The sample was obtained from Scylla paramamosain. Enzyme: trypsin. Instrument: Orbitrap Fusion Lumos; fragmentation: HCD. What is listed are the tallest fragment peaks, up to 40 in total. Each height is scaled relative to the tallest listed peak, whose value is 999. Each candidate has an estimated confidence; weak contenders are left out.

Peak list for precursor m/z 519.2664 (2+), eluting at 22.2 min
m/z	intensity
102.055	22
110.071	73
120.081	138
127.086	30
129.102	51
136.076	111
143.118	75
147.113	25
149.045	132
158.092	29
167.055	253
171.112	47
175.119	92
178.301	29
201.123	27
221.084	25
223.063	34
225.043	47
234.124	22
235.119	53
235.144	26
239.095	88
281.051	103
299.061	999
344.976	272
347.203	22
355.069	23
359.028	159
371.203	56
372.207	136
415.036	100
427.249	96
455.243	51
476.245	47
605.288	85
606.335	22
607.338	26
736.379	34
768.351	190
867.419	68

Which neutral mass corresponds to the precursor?
A neutral mass of 1036.518 Da follows from (m/z − 1.00728) × 2.

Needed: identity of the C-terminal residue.
R = arginine.

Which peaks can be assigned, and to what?
175.119 y(1), 347.203 y(3), 476.245 y(4), 605.288 y(5), 768.351 y(6), 867.419 y(7), 171.112 b(2), 158.092 y(1)-NH3, 143.118 a(2), 102.055 Imm-E, 136.076 Imm-Y

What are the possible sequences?
GLVYEEATR - 99%

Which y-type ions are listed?
y1, y3, y4, y5, y6 and y7.

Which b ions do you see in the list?
b2.